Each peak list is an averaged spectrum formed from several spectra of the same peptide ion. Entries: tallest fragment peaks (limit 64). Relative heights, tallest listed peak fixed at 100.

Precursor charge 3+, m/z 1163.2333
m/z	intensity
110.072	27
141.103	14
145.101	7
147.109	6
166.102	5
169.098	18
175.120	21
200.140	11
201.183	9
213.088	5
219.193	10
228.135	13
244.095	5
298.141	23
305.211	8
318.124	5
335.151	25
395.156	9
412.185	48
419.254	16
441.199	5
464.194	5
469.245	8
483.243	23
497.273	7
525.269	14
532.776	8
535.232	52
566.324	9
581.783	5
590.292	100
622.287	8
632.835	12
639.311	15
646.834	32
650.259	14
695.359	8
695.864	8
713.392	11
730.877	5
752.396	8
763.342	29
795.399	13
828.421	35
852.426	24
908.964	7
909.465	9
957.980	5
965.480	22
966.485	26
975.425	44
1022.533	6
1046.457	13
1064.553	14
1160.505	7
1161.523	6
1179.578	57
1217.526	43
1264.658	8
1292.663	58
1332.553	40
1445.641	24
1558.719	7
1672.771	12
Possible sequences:
* (itraq8)-NFFDHVDIPAENINLLNGNAPDIDAEC(cam)R - 0.99
PTMs: an iTRAQ 8-plex tag on the N-terminus and carbamidomethylation on C27; Protein match: Glucosamine-6-phosphate deaminase (nagB, P0A759); Protein positions: 92-119; Protein's organism: Escherichia coli; Residues whose order the peaks leave open: N14-L15, L16-N17, P21-D22
Peak labels:
imm(H) 110.07
internal PA-CO 141.10
internal PA 169.10
y(1)+ 175.12
internal NI-CO 200.14
internal PD 213.09
internal NI 228.14
internal EN 244.10
internal PAE 298.14
whole tag 305.21
y(2)-NH3+ 318.12
y(2)+ 335.15
internal PAEN 412.19
b(1)+ 419.25
internal PDID 441.20
y(3)+ 464.19
b(5)++ 483.24
internal PAENI 525.27
b(6)++ 532.78
y(4)+ 535.23
b(2)+ 566.32
b(7)-NH3++ 581.78
b(7)++ 590.29
internal PAENIN 639.31
b(8)++ 646.83
y(5)+ 650.26
b(9)++ 695.36
b(9)++ isotope 695.86
b(3)+ 713.39
b(10)++ 730.88
y(6)+ 763.34
b(11)++ 795.40
b(4)+ 828.42
b(12)++ 852.43
b(13)++ 908.96
b(13)++ isotope 909.47
b(5)+ 965.48
b(5)+ isotope 966.49
y(8)+ 975.43
b(15)++ 1022.53
y(9)+ 1046.46
b(6)+ 1064.55
y(10)+ 1160.51
y(10)+ isotope 1161.52
b(7)+ 1179.58
y(11)+ 1217.53
a(8)+ 1264.66
b(8)+ 1292.66

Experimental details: The biological material was derived from Escherichia coli. Fragmentation method: HCD.